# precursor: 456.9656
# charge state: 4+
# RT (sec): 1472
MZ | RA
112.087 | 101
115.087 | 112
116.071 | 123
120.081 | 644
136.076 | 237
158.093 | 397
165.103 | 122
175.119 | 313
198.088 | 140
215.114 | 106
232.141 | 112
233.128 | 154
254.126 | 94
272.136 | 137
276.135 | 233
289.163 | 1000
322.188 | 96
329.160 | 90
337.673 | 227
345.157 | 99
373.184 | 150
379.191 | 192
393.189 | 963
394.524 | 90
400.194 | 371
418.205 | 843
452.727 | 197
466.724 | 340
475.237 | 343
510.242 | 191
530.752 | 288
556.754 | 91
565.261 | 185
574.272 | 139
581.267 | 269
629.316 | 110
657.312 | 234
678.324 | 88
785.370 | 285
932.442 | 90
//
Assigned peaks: [(112.09, "imm. R-NH3"), (120.08, "imm. F"), (136.08, "imm. Y"), (158.09, "y1-NH3"), (175.12, "y1"), (215.11, "y2-NH3"), (232.14, "y2"), (272.14, "y3-NH3"), (276.14, "int. FQ"), (289.16, "y3"), (329.16, "b5^2"), (373.18, "b3"), (393.19, "b6^2"), (400.19, "y4-H2O"), (418.21, "y4"), (466.72, "b7^2"), (510.24, "b4"), (530.75, "b8^2"), (565.26, "b9-H2O^2"), (574.27, "b9^2"), (581.27, "y5"), (629.32, "a5"), (657.31, "b5"), (678.32, "y6"), (785.37, "b6"), (932.44, "b7")]
Peptide matches: {"TDRHFQFQSPYEGGR": 0.99}
Modifications: none | Molecular formula: C80H113N25O25 | Calculated mass: 1823.8339 Da | Intensity explained: 79% | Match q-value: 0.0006 | Protein match: Oleosin 21.2 kDa (At5g40420, Q39165) | Position in protein: 10-24

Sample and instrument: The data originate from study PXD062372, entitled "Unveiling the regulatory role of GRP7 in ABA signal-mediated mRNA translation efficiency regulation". The sample was sourced from Arabidopsis thaliana. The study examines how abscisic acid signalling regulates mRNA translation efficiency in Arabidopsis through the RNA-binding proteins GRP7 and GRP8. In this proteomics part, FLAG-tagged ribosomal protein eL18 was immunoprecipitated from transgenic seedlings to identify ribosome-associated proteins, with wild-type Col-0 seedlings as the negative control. Sample details: material: seedlings, 3 days old; strain: Col-0; genotype: wild type (no FLAG tag); extract: anti-FLAG immunoprecipitate; method: in-gel digest, nanoLC-MS/MS Q Exactive. The protease here was trypsin. Fragmentation | HCD.